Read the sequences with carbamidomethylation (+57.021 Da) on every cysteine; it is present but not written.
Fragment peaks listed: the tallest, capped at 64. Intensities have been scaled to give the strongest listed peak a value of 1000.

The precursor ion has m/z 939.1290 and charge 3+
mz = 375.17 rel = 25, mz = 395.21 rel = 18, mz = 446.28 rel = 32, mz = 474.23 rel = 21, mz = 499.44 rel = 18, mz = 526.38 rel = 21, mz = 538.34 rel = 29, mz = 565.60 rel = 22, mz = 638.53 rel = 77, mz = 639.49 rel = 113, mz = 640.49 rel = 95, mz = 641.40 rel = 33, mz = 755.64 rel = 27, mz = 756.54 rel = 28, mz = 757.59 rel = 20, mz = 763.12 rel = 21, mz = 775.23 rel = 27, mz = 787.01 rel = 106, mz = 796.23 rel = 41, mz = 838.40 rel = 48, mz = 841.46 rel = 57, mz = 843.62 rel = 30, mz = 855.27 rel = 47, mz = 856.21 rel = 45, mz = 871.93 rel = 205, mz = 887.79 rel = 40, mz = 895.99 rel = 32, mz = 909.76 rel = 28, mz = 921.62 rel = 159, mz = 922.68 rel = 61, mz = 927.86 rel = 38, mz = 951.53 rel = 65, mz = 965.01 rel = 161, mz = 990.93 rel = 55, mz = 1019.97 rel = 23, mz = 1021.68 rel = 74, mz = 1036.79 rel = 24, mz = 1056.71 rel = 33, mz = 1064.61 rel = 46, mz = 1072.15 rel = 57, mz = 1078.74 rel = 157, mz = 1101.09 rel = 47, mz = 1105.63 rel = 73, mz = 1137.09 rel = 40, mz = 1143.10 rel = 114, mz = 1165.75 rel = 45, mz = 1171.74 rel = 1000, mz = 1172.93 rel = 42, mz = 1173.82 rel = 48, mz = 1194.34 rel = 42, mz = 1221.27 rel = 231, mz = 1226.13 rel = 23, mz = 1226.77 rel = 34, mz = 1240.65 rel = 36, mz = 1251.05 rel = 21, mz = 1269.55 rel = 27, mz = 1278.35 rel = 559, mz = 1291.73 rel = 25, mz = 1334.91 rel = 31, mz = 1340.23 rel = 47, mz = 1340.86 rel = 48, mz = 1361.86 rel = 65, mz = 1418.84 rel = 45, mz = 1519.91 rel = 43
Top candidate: FLNVGENLWGLR[Label:13C(6)15N(4)]DWYSVDDIEEK[Label:13C(6)15N(2)] [high]
Formula: C116[13C]12H185N25[15N]6O40
Theoretical neutral mass: 2814.3620 Da
Precursor mass error: +1.1 ppm
From protein: Probable DNA-directed RNA polymerase subunit delta (rpoE, A6QIX2)
Species: Staphylococcus aureus
Residues whose order the peaks leave open: N7-L8, R12-D13, Y15-S16, V17-D19, I20-K23
Fragment annotation: 526.38 (y4+), 855.27 (y7+), 1105.63 (y9+), 1291.73 (y10+), 787.01 (y12++), 843.62 (y13++), 871.93 (y14++), 965.01 (y15++), 1078.74 (y17++), 1143.10 (y18++), 1171.74 (y19++), 1221.27 (y20++), 1278.35 (y21++), 1334.91 (y22++), 375.17 (b3+), 474.23 (b4+), 763.12 (b13++), 395.21 (y3-H2O+), 838.40 (y7-NH3+)

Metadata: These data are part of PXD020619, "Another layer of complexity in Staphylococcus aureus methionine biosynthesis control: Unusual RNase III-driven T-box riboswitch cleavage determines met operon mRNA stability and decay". Biological source: Staphylococcus aureus subsp. aureus str. Newman. Sample conditions: strain: Newman; material: cells; medium: chemically defined medium without methionine; treatment: methionine addition after methionine deprivation; dose: 10 mM methionine. Protease for the digest: trypsin. The fragment scans are low resolution (about ±0.5 m/z).